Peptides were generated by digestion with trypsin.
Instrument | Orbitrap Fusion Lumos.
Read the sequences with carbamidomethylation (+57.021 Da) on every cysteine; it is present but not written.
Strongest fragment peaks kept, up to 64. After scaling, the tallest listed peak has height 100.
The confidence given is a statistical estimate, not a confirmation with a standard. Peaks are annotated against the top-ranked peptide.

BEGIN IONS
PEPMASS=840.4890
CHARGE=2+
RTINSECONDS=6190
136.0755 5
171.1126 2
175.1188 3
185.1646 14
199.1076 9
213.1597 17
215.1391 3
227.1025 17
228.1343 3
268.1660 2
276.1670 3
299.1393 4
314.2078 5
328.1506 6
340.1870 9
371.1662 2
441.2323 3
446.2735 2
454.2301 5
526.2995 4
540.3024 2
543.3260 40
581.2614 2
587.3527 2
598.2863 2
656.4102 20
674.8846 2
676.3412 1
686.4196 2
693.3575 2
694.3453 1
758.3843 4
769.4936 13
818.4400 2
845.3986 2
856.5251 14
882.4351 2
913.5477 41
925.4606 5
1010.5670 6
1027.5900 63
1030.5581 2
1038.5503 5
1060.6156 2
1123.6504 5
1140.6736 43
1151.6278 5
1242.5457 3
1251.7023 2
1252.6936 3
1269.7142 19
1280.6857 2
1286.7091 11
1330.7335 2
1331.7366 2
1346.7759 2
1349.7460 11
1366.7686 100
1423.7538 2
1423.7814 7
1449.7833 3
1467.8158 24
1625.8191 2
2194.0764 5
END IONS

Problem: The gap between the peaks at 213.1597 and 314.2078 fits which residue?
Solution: Measured gap 101.0481 versus residue mass 101.0477: a match to threonine (T).

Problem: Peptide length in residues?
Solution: It has 16 residues.

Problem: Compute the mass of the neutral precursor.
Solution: The neutral mass is 1678.963 Da, from (m/z − 1.00728) × 2.

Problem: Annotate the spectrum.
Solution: 175.1188 is y1 +R, 276.1670 is y2 +T, 446.2735 is y4 +GI, 543.3260 is y5 +P, 656.4102 is y6 +L, 769.4936 is y7 +I, 856.5251 is y8 +S, 913.5477 is y9 +G, 1027.5900 is y10 +N, 1140.6736 is y11 +L, 1269.7142 is y12 +E, 1366.7686 is y13 +P, 1467.8158 is y14 +T, 213.1597 is b2 +VI, 314.2078 is b3 +T, 540.3024 is b5 +PE, 526.2995 is y5-NH3, 1010.5670 is y10-NH3, 1123.6504 is y11-NH3, 1251.7023 is y12-H2O, 1252.6936 is y12-NH3, 1349.7460 is y13-NH3, 674.8846 is y13-H2O^2, 185.1646 is a2, 171.1126 is int GI, 199.1076 is int TP, 215.1391 is int IT, 227.1025 is int PE, 228.1343 is int LN, 268.1660 is int LPG, 328.1506 is int TPE, 340.1870 is int PEL, 441.2323 is int ITPE, 454.2301 is int PELN, 598.2863 is int PELNGS

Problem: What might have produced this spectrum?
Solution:
1. VITPELNGSILPGITR (99%)

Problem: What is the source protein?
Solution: Probable branched-chain-amino-acid aminotransferase (ilvE, P63512), residues 246 to 261.

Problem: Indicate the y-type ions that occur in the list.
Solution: y1, y2, y4, y5, y6, y7, y8, y9, y10, y11, y12, y13 and y14.

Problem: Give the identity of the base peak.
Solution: m/z 1366.7686: y13, the last 13 residues (PELNGSILPGITR), charge 1+.

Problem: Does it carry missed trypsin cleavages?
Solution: No missed sites.